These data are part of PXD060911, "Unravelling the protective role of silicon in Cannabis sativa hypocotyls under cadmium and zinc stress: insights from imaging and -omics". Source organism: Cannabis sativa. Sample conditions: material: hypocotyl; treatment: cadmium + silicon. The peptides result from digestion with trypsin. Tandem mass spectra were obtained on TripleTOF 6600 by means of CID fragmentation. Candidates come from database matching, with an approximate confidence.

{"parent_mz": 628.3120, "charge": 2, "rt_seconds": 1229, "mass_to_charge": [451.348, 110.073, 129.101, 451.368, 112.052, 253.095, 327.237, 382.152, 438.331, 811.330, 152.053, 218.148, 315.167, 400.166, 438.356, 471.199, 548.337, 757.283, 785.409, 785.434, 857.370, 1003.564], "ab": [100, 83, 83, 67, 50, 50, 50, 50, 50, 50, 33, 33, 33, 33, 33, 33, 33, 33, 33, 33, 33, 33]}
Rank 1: HDFAPENLNAK
Est. probability: 99%
Formula: C55H82N16O18; Calculated monoisotopic mass: 1254.5993 Da; Bond coverage: 5 of 10; Order taken from the database: H1-D2, P5-N7, L8-N9, A10-K11
What each peak is:
* 218.148 = y2
* 785.409 = y7
* 253.095 = b2
* 400.166 = b3
* 471.199 = b4
* 811.330 = b7
* 129.101 = y1-H2O
* 315.167 = y3-NH3
* 382.152 = b3-H2O
* 110.073 = immonium H